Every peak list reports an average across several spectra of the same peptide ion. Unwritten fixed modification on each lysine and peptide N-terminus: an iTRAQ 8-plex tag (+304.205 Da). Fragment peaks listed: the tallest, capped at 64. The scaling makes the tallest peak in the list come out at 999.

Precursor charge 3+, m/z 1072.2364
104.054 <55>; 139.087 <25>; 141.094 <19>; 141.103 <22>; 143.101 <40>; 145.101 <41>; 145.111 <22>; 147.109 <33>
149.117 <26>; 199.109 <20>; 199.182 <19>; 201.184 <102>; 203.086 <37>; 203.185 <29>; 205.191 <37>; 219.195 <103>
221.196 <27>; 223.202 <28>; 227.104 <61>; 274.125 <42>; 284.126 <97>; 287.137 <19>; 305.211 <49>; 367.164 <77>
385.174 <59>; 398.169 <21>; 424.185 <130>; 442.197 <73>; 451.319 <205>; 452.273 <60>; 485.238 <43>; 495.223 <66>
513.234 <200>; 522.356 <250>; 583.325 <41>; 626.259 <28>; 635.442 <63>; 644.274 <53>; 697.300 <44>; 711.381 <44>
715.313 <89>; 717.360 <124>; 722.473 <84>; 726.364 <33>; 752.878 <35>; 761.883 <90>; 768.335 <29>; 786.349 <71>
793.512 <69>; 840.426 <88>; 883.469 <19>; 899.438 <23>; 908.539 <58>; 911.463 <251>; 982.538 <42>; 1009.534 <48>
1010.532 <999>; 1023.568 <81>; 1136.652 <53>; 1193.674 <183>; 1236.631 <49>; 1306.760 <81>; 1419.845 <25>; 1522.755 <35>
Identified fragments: 451.319 y1 | 522.356 y2 | 635.442 y3 | 722.473 y4 | 793.512 y5 | 908.539 y6 | 1023.568 y7 | 1136.652 y8 | 1193.674 y9 | 1306.760 y10 | 1419.845 y11 | 583.325 b2 | 711.381 b3 | 840.426 b4 | 911.463 b5 | 1010.532 b6 | 1236.631 b8 | 1522.755 b12 | 883.469 a5 | 982.538 a6 | 199.109 PE-CO internal | 203.086 AM internal | 227.104 PE internal | 274.125 AMA internal | 284.126 PEG internal | 287.137 GTGA internal | 385.174 PEGT internal | 442.197 PEGTG internal | 513.234 PEGTGA internal | 104.054 Imm-M | 305.211 tag ion
Suggested sequence: FMQEAVPEGTGAMAAIIGLDDASIAK
P(correct): 0.99
Modified residues: only the fixed ones
Monoisotopic mass: 3213.6875 Da
Share of listed intensity explained: 68%
Protein: Malonyl CoA-acyl carrier protein transacylase (fabD, P0AAI9)
Organism: Escherichia coli

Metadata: Source species: Escherichia coli. Fragmentation used: HCD.